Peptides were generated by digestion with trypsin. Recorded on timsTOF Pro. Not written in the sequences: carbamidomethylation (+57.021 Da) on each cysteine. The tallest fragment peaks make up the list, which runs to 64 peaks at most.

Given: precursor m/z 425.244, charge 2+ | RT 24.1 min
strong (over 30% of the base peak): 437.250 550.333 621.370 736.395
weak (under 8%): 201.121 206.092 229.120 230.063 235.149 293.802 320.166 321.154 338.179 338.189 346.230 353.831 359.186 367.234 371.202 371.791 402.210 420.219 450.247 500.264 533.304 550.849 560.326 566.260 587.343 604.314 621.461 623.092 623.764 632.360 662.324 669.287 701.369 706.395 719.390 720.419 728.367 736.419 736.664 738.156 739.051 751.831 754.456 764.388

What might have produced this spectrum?
1. LDAIVYR, near certain

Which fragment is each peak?
201.12,a2
229.12,b2
321.15,y2-NH3
338.18,y2
420.22,y3-NH3
437.25,y3
533.30,y4-NH3
550.33,y4
621.37,y5
736.40,y6

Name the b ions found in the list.
b2.

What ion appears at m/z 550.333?
m/z 550.333 is assigned as y4, that is, the last 4 residues (IVYR), charge 1+.

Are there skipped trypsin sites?
None.

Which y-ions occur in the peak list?
y2, y3, y4, y5 and y6.